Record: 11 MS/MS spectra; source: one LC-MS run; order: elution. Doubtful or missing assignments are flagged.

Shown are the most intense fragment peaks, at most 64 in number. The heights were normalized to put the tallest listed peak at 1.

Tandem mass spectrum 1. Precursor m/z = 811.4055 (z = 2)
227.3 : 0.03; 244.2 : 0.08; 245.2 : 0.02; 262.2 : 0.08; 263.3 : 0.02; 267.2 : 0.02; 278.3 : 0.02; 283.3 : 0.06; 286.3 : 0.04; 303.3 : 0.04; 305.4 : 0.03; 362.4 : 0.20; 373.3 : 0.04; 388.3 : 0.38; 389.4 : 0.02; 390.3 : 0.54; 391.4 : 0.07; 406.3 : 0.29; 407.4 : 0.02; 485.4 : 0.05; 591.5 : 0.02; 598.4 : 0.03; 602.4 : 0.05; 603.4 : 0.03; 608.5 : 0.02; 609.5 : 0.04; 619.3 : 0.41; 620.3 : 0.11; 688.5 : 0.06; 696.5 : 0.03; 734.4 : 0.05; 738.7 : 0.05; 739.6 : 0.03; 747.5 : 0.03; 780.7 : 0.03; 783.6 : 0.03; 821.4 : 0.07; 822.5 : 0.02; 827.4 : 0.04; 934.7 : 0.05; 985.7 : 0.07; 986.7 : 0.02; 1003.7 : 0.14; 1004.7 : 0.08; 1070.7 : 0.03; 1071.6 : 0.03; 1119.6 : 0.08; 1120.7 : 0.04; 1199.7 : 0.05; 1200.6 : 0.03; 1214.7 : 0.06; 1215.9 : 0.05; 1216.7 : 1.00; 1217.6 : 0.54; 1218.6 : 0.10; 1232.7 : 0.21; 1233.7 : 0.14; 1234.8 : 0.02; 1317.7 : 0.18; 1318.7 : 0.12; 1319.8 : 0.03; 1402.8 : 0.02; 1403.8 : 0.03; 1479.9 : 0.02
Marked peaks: 303.3 y2 +RQ, 390.3 y3 +S, 619.3 y5 +NN[Deamidated], 734.4 y6 +D, 821.4 y7 +S, 1119.6 y10 +GQL, 1216.7 y11 +P, 406.3 b1 +[iTRAQ8plex]-T, 688.5 b4 +PGQ, 1003.7 b7 +LSD, 1232.7 b9 +NN[Deamidated], 286.3 y2-17, 373.3 y3-17, 602.4 y5-17, 485.4 b2-18, 783.6 b5-18, 985.7 b7-18, 1214.7 b9-18, 391.4 y3 13C, 407.4 b1 13C, 620.3 y5 13C, 822.5 y7 13C, 1004.7 b7 13C, 1120.7 y10 13C, 1215.9 b9-18 13C, 1217.6 y11 13C, 1233.7 b9 13C
Sequence: [iTRAQ8plex]-TPGQLSDNN[Deamidated]SRQ
ID confidence: firm, 99%
Molecular formula: C58[13C]7H108N21[15N]O26

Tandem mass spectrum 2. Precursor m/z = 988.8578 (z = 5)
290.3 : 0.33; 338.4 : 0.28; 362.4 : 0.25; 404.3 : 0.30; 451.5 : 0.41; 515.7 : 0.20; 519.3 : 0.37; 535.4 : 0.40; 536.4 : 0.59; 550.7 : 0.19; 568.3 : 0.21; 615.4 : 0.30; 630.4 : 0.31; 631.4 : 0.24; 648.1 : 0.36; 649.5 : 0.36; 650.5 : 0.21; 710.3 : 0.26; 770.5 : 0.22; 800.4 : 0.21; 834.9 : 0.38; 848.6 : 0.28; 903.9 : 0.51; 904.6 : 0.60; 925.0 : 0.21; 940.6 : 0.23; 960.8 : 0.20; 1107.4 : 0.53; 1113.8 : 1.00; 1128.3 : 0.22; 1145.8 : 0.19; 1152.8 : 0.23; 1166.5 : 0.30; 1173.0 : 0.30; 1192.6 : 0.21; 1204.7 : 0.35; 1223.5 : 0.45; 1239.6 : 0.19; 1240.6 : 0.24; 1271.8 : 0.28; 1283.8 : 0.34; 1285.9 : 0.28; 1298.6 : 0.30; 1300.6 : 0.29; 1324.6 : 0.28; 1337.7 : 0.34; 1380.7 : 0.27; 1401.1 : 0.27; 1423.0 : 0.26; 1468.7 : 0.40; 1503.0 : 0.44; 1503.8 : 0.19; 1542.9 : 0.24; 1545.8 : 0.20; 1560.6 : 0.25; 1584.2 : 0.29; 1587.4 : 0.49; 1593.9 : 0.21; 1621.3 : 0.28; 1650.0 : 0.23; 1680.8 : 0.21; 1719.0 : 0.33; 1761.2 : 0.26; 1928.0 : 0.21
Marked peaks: 1298.6 y10, 925.0 y15^2, 1283.8 y21^2, 1145.8 y28^3, 404.3 b1 +[iTRAQ8plex]-V, 519.3 b2 +D, 1380.7 b20^2
Sequence: [iTRAQ8plex]-VDFRPSFPRPC[Carbamidomethyl]VEDDYSSWDLTDLQGDHC[Carbamidomethyl]IMGQQRSYR isolated at M+3
ID confidence: tentative, 50%
Runners-up: [iTRAQ8plex]-VDFRPSFPRPC[Carbamidomethyl]VEDDYSSWDLTDLQ[Deamidated]GDHC[Carbamidomethyl]IMGQQRSYR isolated at M+2 [speculative, 20%]; [iTRAQ8plex]-VDFRPSFPRPC[Carbamidomethyl]VEDDYSSWDLTDLQGDHC[Carbamidomethyl]IMGQQ[Deamidated]RSYR isolated at M+2 [speculative, 10%]; [iTRAQ8plex]-VDFRPSFPRPC[Carbamidomethyl]VEDDYSSWDLTDLQGDHC[Carbamidomethyl]IMGQ[Deamidated]QRSYR isolated at M+2 [speculative, 5%]
A deamidated peptide is hard to tell from a heavier isotope of the unmodified one.

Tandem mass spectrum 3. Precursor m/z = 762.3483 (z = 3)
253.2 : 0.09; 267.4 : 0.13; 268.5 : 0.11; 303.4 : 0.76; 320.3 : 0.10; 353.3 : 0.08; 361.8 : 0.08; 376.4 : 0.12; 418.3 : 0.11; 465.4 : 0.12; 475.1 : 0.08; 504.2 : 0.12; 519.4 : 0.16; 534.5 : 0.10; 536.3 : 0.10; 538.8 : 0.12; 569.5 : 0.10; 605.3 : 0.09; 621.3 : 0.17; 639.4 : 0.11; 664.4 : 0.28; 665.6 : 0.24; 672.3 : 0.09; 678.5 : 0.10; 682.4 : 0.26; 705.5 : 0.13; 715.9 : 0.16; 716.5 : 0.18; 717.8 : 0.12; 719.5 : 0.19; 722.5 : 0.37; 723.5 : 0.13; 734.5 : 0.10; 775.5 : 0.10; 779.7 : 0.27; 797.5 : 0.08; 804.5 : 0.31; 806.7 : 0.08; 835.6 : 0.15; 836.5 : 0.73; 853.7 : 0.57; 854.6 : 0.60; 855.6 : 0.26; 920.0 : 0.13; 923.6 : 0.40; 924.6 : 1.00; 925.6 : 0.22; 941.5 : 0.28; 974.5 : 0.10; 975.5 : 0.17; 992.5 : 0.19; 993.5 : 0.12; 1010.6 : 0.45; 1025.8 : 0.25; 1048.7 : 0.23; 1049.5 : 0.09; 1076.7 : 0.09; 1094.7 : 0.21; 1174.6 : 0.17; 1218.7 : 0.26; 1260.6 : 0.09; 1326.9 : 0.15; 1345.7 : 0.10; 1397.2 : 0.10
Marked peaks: 303.4 y2 +QR, 418.3 y3 +D, 519.4 y4 +T, 682.4 y5 +Y, 797.5 y6 +D, 854.6 y7 +G, 941.5 y8 +S, 1010.6 y9 +S[Dehydrated], 1260.6 y11 +SY, 465.4 b1 +[iTRAQ8plex]-C[Carbamidomethyl], 639.4 b3 +SS, 853.7 b5 +TL, 924.6 b6 +A, 1025.8 b7 +T, 716.5 b11^2, 923.6 y8-18, 534.5 b2-18, 722.5 b4-18, 835.6 b5-18, 1094.7 b8-18, 723.5 b4-18 13C, 855.6 y7 13C, 925.6 b6 13C
Sequence: [iTRAQ8plex]-C[Carbamidomethyl]SSTLATSYS[Dehydrated]SGDYTDQR
ID confidence: speculative, 35%
Runners-up: [iTRAQ8plex]-C[Carbamidomethyl]SSTLATSYSS[Dehydrated]GDYTDQR [speculative, 25%]; [iTRAQ8plex]-C[Carbamidomethyl]SSTLATSYSSGD[Dehydrated]YTDQR [speculative, 10%]; [iTRAQ8plex]-C[Carbamidomethyl]SST[Dehydrated]LATSYSSGDYTDQR [speculative, 5%]
Positional isomers that this scan does not fully resolve.

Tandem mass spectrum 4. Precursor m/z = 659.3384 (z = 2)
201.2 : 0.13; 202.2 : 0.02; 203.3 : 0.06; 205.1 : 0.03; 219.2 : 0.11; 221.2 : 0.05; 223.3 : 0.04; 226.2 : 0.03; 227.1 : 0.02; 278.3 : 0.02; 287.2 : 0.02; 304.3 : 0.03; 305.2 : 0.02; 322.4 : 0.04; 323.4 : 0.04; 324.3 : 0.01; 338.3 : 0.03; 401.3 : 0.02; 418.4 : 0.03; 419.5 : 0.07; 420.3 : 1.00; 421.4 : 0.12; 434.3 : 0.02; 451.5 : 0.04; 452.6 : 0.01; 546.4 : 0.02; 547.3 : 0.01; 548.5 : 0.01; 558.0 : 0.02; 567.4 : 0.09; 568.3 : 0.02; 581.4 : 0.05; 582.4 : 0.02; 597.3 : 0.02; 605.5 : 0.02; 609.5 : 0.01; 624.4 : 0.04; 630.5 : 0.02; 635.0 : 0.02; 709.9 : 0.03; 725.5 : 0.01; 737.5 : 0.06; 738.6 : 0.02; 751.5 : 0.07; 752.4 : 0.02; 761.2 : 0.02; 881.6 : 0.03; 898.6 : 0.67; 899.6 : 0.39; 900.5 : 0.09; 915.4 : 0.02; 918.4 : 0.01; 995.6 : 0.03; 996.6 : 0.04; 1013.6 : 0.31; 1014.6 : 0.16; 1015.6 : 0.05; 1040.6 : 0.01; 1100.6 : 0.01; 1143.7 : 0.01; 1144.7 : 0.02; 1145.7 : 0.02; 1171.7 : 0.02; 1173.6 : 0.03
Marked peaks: 304.3 y2 +ER, 581.4 y4 +YN, 751.5 y6 +GL, 898.6 y7 +F, 420.3 b1 +[iTRAQ8plex]-N[Deamidated], 567.4 b2 +F, 624.4 b3 +G, 737.5 b4 +L, 1014.6 b6 +YN, 401.3 y3-17, 996.6 b6-18, 421.4 b1 13C, 568.3 b2 13C, 582.4 y4 13C, 738.6 b4 13C, 752.4 y6 13C, 899.6 y7 13C, 1015.6 b6 13C
Sequence: [iTRAQ8plex]-N[Deamidated]FGLYNER
ID confidence: firm, 99%
Molecular formula: C52[13C]7H88N15[15N]O18

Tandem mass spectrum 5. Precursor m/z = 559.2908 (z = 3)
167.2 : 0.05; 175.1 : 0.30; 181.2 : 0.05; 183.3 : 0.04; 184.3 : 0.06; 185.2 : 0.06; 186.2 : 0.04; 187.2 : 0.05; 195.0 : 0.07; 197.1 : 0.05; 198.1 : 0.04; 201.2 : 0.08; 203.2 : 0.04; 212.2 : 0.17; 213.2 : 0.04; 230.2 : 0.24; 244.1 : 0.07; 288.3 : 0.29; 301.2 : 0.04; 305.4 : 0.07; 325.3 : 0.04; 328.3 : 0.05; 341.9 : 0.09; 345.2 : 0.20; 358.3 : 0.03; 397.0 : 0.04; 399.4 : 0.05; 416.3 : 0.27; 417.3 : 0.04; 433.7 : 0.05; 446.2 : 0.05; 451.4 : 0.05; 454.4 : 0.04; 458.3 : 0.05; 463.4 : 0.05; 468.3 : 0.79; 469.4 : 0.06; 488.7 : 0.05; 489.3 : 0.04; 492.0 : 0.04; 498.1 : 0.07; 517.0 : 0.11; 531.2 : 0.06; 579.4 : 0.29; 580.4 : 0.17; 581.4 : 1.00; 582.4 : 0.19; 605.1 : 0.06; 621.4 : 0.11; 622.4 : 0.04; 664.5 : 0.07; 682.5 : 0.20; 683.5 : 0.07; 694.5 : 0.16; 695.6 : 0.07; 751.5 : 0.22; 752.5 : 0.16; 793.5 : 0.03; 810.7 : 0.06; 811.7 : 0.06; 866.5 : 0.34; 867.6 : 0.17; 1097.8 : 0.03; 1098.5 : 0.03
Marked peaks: 175.1 y1 +R, 288.3 y2 +L, 416.3 y3 +Q, 579.4 y4 +Y, 694.5 y5 +D, 866.5 y7 +N[Deamidated]G, 433.7 y7^2, 605.1 y10^2 +ITQ, 468.3 b1 +[iTRAQ8plex]-Y, 581.4 b2 +I, 682.5 b3 +T, 341.9 b3^2, 463.4 b5^2 +QN[Deamidated], 1097.8 b7 +GD, 664.5 b3-18, 793.5 b4-17, 751.5 y6 or b10^2, 417.3 y3 13C, 469.4 b1 13C, 582.4 b2 13C, 683.5 b3 13C, 695.6 y5 13C, 867.6 y7 13C
Sequence: [iTRAQ8plex]-YITQN[Deamidated]GDYQLR
ID confidence: good, 85%
Molecular formula: C67[13C]7H114N19[15N]O24

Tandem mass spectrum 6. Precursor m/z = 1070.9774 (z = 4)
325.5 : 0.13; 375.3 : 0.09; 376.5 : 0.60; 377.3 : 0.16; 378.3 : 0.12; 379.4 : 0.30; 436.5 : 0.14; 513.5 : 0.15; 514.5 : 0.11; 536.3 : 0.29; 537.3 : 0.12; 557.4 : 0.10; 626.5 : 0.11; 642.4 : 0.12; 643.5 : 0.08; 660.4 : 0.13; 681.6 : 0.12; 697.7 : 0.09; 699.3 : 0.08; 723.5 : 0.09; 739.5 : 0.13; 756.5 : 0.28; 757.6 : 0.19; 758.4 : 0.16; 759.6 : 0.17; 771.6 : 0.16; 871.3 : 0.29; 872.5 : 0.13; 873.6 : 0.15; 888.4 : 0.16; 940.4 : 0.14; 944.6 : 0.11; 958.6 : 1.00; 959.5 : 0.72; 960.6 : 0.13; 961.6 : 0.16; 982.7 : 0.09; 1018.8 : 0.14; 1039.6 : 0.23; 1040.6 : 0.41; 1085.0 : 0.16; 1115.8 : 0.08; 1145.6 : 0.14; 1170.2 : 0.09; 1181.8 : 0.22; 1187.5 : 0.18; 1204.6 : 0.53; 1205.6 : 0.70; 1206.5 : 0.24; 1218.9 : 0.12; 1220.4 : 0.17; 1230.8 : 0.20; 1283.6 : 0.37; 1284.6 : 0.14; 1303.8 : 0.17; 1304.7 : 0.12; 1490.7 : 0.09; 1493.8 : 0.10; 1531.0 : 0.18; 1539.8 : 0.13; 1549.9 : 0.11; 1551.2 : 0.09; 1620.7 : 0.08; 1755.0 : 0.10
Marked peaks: 376.5 y3 +NSR, 536.3 y4 +C[Carbamidomethyl], 699.3 y5 +Y, 756.5 y6 +G, 871.3 y7 +D, 436.5 y7^2, 958.6 y8 +S, 1204.6 y10 +FV, 1303.8 y11 +V, 1115.8 y21^2, 1039.6 b7, 1218.9 b19^2, 940.4 y8-18, 1040.6 y9-17, 1187.5 y10-17, 1205.6 y33^3 or y23-18^2, 377.3 y3 13C, 537.3 y4 13C, 959.5 y8 13C, 1304.7 y11 13C
Sequence: [iTRAQ8plex]-SM[Oxidation]QP[Oxidation]GSDQNHFC[Carbamidomethyl]QPTDVAVEPSTGAVFVSDGYC[Carbamidomethyl]NSR
ID confidence: speculative, 30%

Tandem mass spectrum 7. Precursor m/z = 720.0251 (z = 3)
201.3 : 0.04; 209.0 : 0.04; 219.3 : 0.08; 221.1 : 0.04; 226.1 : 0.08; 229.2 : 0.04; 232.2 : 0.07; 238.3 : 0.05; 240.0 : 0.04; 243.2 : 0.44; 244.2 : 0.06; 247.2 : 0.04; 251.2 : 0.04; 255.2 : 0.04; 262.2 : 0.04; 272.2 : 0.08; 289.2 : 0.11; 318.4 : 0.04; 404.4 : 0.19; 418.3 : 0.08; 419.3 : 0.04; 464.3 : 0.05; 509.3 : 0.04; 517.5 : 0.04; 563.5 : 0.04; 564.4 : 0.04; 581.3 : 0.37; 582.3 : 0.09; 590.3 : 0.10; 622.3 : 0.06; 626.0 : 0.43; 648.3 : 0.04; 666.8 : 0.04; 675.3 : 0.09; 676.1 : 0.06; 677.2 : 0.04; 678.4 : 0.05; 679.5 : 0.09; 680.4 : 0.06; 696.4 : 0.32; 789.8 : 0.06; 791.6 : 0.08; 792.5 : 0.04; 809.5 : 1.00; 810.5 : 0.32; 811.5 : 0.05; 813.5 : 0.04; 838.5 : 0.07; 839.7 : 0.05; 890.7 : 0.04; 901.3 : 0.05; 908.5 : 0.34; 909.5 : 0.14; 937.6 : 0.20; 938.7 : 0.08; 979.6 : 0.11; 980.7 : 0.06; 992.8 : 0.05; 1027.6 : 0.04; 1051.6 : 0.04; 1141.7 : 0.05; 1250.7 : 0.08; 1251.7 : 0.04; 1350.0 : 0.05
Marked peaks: 289.2 y2 +NR, 418.3 y3 +E, 581.3 y4 +Y, 696.4 y5 +D, 809.5 y6 +L, 908.5 y7 +V, 979.6 y8 +A, 404.4 b1 +[iTRAQ8plex]-V, 622.3 b2 +W[Dioxidation], 838.5 b4 +SE, 937.6 b5 +V, 1051.6 b6 +N, 590.3 b7^2 +Q, 1250.7 b8 +A, 626.0 b8^2, 675.3 b9^2 +V, 272.2 y2-17, 564.4 y4-17, 678.4 y5-18, 679.5 y5-17, 582.3 y4 13C, 810.5 y6 13C, 839.7 b4 13C, 909.5 y7 13C, 938.7 b5 13C, 980.7 y8 13C, 1251.7 b8 13C
Sequence: [iTRAQ8plex]-VW[Dioxidation]SEVNQAVLDYENR
ID confidence: good, 90%
Molecular formula: C87[13C]7H144N25[15N]O32

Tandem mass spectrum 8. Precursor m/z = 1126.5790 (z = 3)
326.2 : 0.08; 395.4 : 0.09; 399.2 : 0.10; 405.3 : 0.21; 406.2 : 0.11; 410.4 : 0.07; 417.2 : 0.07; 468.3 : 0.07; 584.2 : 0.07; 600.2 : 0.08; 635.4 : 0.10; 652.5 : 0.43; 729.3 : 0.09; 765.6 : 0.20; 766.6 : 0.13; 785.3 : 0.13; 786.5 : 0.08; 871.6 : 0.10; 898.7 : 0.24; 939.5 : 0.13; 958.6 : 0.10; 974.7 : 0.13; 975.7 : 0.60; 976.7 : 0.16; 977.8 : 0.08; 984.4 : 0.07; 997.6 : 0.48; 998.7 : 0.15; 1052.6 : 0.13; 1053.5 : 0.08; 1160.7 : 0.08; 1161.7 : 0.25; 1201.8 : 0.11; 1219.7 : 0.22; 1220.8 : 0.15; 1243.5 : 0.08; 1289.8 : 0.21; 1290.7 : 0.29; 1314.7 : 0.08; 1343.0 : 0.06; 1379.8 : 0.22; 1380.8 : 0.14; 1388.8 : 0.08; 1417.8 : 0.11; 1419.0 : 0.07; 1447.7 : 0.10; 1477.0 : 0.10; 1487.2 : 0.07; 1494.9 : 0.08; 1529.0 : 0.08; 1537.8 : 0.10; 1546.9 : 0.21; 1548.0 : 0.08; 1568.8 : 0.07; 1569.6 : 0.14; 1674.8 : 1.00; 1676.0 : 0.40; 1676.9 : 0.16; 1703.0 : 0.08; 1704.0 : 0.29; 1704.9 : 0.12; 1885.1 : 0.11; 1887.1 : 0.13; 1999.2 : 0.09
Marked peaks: 652.5 y3 +SNK[iTRAQ8plex], 765.6 y4 +L, 975.7 y6 +PI, 1219.7 y8 +DE, 1379.8 y9 +C[Carbamidomethyl], 1704.0 y12 +PLN, 468.3 b1 +[iTRAQ8plex]-Y, 785.3 b3 +VW[Dioxidation], 898.7 b4 +L, 997.6 b5 +V, 1160.7 b6 +Y, 1289.8 b7 +E, 1417.8 b8 +Q, 1546.9 b9 +E, 1674.8 b10 +Q, 1885.1 b12 +PL, 1999.2 b13 +N, 635.4 y3-17, 958.6 y6-17, 1529.0 b9-18, 1201.8 y8-18 or b16^2, 786.5 b3 13C, 976.7 y6 13C, 998.7 b5 13C, 1220.8 y8 13C, 1380.8 y9 13C, 1548.0 b9 13C, 1676.0 b10 13C, 1704.9 y12 13C
Sequence: [iTRAQ8plex]-YVW[Dioxidation]LVYEQEQPLNC[Carbamidomethyl]DEPILSNK[iTRAQ8plex]
ID confidence: good, 85%
Molecular formula: C138[13C]14H233N35[15N]2O47S

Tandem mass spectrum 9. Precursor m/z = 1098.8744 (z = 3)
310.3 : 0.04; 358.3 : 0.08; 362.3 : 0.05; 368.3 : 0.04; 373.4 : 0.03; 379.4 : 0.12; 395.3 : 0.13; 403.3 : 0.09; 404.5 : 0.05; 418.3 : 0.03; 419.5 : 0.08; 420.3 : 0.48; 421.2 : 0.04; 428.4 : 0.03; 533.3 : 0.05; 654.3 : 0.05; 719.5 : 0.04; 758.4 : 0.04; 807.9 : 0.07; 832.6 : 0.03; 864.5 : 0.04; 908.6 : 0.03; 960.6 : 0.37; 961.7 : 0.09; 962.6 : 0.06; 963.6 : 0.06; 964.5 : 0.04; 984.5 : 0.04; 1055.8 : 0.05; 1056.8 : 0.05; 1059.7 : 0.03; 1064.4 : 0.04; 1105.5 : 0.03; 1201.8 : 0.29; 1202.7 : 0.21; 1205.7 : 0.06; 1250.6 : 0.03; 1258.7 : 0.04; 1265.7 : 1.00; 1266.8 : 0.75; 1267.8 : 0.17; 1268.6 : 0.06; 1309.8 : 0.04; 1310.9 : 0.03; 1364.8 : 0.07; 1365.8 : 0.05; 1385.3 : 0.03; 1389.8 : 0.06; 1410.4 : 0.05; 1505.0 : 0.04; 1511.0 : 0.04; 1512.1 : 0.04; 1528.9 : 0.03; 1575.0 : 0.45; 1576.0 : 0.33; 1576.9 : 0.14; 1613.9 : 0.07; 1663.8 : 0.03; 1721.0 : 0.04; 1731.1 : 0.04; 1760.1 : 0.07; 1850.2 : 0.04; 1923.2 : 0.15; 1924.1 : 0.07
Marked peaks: 403.3 y3 +VER, 908.6 y8, 1265.7 y11 +PLM[Oxidation], 1364.8 y12 +V, 1575.0 y14 +PL, 420.3 b1 +[iTRAQ8plex]-D, 533.3 b2 +I, 719.5 b4 +SV, 832.6 b5 +L, 960.6 b6 +Q, 1258.7 b19-18^2, 421.2 b1 13C, 961.7 b6 13C, 1266.8 y11 13C, 1365.8 y12 13C, 1576.0 y14 13C
Sequence: [iTRAQ8plex]-DISVLQC[Carbamidomethyl]H[Oxidation]GDC[Carbamidomethyl]DPLVPLM[Oxidation]FGSLTVER
ID confidence: fair, 65%

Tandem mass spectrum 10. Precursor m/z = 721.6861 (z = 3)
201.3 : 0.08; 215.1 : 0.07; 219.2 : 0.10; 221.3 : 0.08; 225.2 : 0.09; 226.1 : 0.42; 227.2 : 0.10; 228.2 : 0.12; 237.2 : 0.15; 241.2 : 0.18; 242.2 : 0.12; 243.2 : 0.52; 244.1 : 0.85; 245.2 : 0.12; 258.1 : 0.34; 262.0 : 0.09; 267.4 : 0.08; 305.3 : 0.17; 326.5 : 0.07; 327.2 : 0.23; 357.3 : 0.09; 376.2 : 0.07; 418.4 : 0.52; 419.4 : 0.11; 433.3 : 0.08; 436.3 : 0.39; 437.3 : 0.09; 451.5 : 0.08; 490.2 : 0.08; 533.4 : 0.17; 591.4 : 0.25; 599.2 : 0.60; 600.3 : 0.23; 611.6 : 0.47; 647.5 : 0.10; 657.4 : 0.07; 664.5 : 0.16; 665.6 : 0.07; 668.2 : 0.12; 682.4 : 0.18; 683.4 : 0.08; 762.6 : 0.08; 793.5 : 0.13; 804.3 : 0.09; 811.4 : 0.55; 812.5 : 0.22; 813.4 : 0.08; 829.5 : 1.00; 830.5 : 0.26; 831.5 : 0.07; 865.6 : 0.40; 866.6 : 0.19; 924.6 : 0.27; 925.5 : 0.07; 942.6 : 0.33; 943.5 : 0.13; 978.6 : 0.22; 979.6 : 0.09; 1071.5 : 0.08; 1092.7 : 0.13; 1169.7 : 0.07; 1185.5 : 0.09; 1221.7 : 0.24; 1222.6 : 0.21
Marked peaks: 436.3 y3 +C[Carbamidomethyl]TR, 599.2 y4 +Y, 829.5 y6 +ET, 942.6 y7 +L, 1071.5 y8 +E, 1185.5 y9 +N, 418.4 b1 +[iTRAQ8plex]-L, 533.4 b2 +D, 267.4 b2^2, 647.5 b3 +N, 865.6 b4 +W[Dioxidation], 433.3 b4^2, 978.6 b5 +L, 1092.7 b6 +N, 1221.7 b7 +E, 611.6 b7^2, 668.2 b8^2 +L, 682.4 y5-18, 811.4 y6-18, 924.6 y7-18, 419.4 b1 13C, 437.3 y3 13C, 600.3 y4 13C, 683.4 y5-18 13C, 812.5 y6-18 13C, 830.5 y6 13C, 866.6 b4 13C, 925.5 y7-18 13C, 943.5 y7 13C, 979.6 b5 13C, 1222.6 b7 13C
Sequence: [iTRAQ8plex]-LDNW[Dioxidation]LNELETYC[Carbamidomethyl]TR
ID confidence: good, 90%
Molecular formula: C86[13C]7H143N24[15N]O32S

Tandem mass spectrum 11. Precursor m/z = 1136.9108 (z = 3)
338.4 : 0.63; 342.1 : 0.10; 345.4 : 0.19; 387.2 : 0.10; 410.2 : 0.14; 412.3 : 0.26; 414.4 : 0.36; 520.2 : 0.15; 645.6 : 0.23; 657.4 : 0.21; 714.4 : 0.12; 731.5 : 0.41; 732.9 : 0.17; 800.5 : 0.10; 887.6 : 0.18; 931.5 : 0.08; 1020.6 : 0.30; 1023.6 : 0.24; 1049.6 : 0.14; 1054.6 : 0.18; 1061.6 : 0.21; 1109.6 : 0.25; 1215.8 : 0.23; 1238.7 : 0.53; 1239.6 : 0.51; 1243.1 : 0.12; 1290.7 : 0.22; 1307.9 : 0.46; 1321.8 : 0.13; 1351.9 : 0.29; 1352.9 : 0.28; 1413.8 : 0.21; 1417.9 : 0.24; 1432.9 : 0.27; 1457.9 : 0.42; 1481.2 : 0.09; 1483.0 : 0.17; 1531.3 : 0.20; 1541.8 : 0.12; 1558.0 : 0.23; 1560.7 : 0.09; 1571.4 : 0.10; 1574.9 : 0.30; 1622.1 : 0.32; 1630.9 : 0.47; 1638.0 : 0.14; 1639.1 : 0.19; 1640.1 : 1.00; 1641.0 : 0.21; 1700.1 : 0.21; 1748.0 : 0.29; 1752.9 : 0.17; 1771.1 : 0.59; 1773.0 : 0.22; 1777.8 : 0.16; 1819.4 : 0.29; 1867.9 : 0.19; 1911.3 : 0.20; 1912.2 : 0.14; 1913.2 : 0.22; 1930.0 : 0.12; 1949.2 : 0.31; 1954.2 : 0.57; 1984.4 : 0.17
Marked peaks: 345.4 y3 +AVR, 731.5 y7, 645.6 y12^2, 1457.9 y14 +PA, 1771.1 y17 +PDT, 1054.6 b7, 1238.7 b9 +AL, 1351.9 b10 +L, 1639.1 b13 +EGT, 714.4 y7-17, 1020.6 y20-18^2, 1239.6 b9 13C, 1352.9 b10 13C
Sequence: [iTRAQ8plex]-M[Dioxidation]GVEAVMALLEGTPDTPAC[Carbamidomethyl]VVSLSGNQAVR
ID confidence: speculative, 20%
Runners-up: [iTRAQ8plex]-MGVEAVM[Dioxidation]ALLEGTPDTPAC[Carbamidomethyl]VVSLSGNQAVR [speculative, 20%]
Positional isomers that this scan does not fully resolve.

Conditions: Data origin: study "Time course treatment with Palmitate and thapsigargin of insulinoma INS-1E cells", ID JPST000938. Species: Rattus rattus. Sample details: material: INS-1E insulinoma cells; strain: INS-1E. Enzymatic digestion was performed using trypsin. The instrument in this experiment was LTQ Orbitrap Velos; ions were fragmented by CID. Fragment masses are of low resolution, good to about 0.5 m/z.